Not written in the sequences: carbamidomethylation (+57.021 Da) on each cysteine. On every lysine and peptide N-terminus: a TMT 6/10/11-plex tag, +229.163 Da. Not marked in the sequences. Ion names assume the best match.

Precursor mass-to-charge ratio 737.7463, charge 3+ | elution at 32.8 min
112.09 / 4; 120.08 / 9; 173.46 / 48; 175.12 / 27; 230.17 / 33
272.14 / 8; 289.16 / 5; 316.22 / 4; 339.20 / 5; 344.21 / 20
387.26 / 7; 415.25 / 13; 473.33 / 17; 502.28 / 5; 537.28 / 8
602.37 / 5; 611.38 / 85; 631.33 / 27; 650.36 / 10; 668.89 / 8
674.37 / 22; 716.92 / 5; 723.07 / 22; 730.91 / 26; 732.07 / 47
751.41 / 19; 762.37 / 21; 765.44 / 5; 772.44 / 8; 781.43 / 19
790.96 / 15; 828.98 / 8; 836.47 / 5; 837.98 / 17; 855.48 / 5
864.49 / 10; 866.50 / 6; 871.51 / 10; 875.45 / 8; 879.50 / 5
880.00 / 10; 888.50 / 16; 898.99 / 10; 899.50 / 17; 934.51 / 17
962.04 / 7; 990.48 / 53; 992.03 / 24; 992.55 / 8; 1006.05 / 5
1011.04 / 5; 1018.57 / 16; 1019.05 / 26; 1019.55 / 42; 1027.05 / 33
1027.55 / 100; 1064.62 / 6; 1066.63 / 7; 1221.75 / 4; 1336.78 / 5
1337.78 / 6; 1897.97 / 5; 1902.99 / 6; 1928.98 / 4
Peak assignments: 175.12 -> y1 +R, 289.16 -> y2 +N, 537.28 -> y4 +TF, 650.36 -> y5 +L, 751.41 -> y6 +T, 864.49 -> y7 +L, 1221.75 -> y8 +K, 611.38 -> y8^2, 1336.78 -> y9 +D, 668.89 -> y9^2, 790.96 -> y11^2 +MI, 855.48 -> y12^2 +E, 898.99 -> y13^2 +S, 934.51 -> y14^2 +A, 344.21 -> b1 +N, 415.25 -> b2 +A, 502.28 -> b3 +S, 631.33 -> b4 +E, 762.37 -> b5 +M, 875.45 -> b6 +I, 990.48 -> b7 +D, 674.37 -> b8^2 +K, 730.91 -> b9^2 +L, 781.43 -> b10^2 +T, 837.98 -> b11^2 +L, 888.50 -> b12^2 +T, 962.04 -> b13^2 +F, 1019.05 -> b14^2 +N, 272.14 -> y2-NH3, 602.37 -> y8-H2O^2, 716.92 -> y10-NH3^2, 772.44 -> b10-H2O^2, 828.98 -> b11-H2O^2, 879.50 -> b12-H2O^2, 316.22 -> a1, 387.26 -> a2, 732.07 -> precursor-NH3^3, 112.09 -> imm. R-NH3, 120.08 -> imm. F, 230.17 -> tag ion, 880.00 -> b12-H2O^2 M+1, 899.50 -> y13^2 M+1, 1019.55 -> b14^2 M+1, 1337.78 -> y9 M+1
Peptide candidates:
1) NASEMIDKLTLTFNR | very high
Modified residues: only the fixed ones
Molecular formula: C91[13C]8H165N23[15N]2O29S
Calculated mass: 2210.2135 Da
Intensity explained: 68%
Organism: Homo sapiens
Precursor neutral mass: 2210.217 Da

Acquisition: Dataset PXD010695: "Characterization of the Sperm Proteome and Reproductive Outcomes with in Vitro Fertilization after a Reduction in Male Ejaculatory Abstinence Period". organism=Homo sapiens. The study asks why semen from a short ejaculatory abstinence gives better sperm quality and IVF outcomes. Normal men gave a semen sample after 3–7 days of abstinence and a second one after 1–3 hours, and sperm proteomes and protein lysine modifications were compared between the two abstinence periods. Sample conditions: material: sperm from semen; clinical group: normal. Enzyme: trypsin. Fragment spectra were generated by HCD and measured on Orbitrap Fusion.